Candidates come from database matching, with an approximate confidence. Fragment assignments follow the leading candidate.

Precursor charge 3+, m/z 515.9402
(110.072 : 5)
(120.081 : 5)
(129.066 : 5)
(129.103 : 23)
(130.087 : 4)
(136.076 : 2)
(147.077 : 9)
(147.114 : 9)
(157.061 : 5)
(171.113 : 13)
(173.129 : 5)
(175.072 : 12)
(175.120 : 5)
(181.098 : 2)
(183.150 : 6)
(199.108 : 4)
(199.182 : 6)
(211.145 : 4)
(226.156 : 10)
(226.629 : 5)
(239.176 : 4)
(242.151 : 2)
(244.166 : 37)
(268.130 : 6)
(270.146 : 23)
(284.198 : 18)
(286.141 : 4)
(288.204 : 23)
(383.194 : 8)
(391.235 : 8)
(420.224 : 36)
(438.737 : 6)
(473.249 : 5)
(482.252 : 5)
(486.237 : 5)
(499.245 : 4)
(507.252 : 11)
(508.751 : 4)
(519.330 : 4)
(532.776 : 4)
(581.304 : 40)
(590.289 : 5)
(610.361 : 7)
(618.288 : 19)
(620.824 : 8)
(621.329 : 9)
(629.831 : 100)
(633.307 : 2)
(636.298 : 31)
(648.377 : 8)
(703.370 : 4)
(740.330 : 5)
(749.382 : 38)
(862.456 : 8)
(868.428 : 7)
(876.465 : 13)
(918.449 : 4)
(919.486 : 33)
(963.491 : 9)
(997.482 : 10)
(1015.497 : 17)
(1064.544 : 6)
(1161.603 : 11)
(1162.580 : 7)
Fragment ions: F immonium at 120.081, y1-H2O at 129.103, y1-NH3 at 130.087, a2 at 147.077, y1 at 147.114, b2-H2O at 157.061, internal PT-CO at 171.113, b2 at 175.072, internal PT-H2O at 181.098, internal LP-CO at 183.150, internal PT at 199.108, internal LP at 211.145, y2-H2O at 226.156, y2 at 244.166, internal PTS-H2O at 268.130, b3-H2O at 270.146, internal PTS at 286.141, internal PPTS at 383.194, y3 at 391.235, y11 3+ at 420.224, y7 2+ at 438.737, y8-H2O 2+ at 473.249, internal PMEK at 486.237, y4 at 519.330, y9 2+ at 532.776, y10 2+ at 581.304, y11-H2O 2+ at 620.824, y11-H2O 2+ isotope at 621.329, y11 2+ at 629.831, internal PMEKF at 633.307, y5 at 648.377, b8-H2O at 749.382, y7 at 876.465, y8 at 963.491, y9 at 1064.544, y10 at 1161.603
Best hit: SSLPPTSPMEKFPK
Chance of being right: 99%
Next best: nothing close
Modifications: none | Molecular formula: C70H112N16O21S | Monoisotopic mass: 1544.7909 Da | Source protein: NHS-like protein 2 (NHSL2, Q5HYW2) | Location: 753-766 | Protein's organism: Homo sapiens | Precursor neutral mass: 1544.799 Da

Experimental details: Source organism: Homo sapiens. The digestion used trypsin. The peptide ions were fragmented by HCD.